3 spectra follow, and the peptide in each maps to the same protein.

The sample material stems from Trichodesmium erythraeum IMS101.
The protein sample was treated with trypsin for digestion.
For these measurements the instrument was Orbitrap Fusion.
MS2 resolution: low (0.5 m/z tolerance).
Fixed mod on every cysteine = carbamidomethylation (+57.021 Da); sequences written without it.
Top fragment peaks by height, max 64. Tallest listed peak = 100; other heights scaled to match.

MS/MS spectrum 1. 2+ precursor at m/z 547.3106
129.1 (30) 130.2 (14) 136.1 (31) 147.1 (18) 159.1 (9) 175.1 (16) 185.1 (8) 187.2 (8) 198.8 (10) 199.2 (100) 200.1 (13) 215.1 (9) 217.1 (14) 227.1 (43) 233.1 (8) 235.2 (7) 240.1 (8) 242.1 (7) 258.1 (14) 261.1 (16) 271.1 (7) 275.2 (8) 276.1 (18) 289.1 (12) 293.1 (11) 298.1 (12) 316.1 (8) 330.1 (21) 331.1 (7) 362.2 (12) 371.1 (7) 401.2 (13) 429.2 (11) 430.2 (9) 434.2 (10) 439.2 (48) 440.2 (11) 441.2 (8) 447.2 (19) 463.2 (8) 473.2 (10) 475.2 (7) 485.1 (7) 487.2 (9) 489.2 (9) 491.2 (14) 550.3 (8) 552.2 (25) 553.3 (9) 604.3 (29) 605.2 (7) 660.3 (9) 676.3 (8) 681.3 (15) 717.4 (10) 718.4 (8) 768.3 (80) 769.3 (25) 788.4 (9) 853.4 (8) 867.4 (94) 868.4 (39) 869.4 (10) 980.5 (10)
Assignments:
  147.1 y1 +K
  276.1 y2 +E
  439.2 y3 +Y
  552.2 y4 +I
  681.3 y5 +E
  768.3 y6 +S
  867.4 y7 +V
  434.2 y7 2+
  980.5 y8 +L
  227.1 b2 +LL
  129.1 y1-H2O
  258.1 y2-H2O
  199.2 a2
  298.1 a3
  136.1 Imm-Y
  440.2 y3 isotope
  553.3 y4 isotope
  769.3 y6 isotope
  868.4 y7 isotope
Putative peptide: LLVSEIYEK
ID confidence: firm, 99%

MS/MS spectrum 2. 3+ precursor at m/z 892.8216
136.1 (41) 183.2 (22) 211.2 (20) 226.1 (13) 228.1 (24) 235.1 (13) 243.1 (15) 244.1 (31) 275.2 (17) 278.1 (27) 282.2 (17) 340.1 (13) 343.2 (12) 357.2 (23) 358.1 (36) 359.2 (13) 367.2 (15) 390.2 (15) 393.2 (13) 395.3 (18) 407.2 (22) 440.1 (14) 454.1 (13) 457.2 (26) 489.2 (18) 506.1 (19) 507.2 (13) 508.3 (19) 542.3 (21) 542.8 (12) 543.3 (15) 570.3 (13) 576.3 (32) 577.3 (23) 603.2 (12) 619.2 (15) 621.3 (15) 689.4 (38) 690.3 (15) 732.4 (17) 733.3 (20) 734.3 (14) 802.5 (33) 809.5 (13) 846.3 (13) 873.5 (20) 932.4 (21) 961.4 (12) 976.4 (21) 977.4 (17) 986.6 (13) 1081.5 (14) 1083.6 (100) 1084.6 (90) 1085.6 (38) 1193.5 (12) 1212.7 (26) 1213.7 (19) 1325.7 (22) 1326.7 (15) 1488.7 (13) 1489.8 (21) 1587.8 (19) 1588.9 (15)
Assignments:
  275.2 y2 +KK
  390.2 y3 +D
  576.3 y5 +SV
  689.4 y6 +L
  802.5 y7 +L
  873.5 y8 +A
  986.6 y9 +L
  1083.6 y10 +P
  1212.7 y11 +E
  1325.7 y12 +L
  1488.7 y13 +Y
  1587.8 y14 +V
  228.1 b2 +IN
  570.3 b5 +QDV
  733.3 b6 +Y
  367.2 b6 2+
  976.4 b8 +NE
  211.2 b2-NH3
  454.1 b4-NH3
  542.3 y10 2+ or a5
  136.1 Imm-Y
  690.3 y6 isotope
  1213.7 y11 isotope
  1326.7 y12 isotope
  1588.9 y14 isotope
Putative peptide: INQDVYNEIVYLEPLALLSVDKK
ID confidence: firm, 99%

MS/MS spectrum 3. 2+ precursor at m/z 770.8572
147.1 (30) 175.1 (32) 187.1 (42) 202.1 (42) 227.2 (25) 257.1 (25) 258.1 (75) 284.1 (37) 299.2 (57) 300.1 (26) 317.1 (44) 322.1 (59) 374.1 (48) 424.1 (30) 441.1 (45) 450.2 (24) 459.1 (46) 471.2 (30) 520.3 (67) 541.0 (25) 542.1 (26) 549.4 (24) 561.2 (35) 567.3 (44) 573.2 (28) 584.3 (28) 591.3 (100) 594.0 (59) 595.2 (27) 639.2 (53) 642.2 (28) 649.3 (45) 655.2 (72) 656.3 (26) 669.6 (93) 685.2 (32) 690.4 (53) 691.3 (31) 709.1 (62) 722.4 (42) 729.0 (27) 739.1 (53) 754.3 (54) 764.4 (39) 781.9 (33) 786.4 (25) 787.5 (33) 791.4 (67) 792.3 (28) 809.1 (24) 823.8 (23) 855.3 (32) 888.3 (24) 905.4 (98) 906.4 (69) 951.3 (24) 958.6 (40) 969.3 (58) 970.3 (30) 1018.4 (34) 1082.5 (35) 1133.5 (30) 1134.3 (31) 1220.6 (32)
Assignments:
  175.1 y1 +R
  322.1 y2 +M[Oxidation]
  584.3 y4 +FD
  655.2 y5 +A
  754.3 y6 +V
  855.3 y7 +T
  969.3 y8 +N
  1082.5 y9 +I
  257.1 b3 +AAN
  459.1 b5 +SD
  951.3 y8-H2O
  441.1 b5-H2O
  656.3 y5 isotope
  970.3 y8 isotope
Putative peptide: AANSDINTVAFDM[Oxidation]R
ID confidence: firm, 99%

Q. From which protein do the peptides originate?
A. Glycoside hydrolase family 42 N-terminal domain-containing protein (Tery_4433, Q10WF4).

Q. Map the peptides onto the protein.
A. LLVSEIYEK (553-561), AANSDINTVAFDMR (616-629), INQDVYNEIVYLEPLALLSVDKK (1023-1045).

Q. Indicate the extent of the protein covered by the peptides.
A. 46 of 1088 amino acid residues (4%).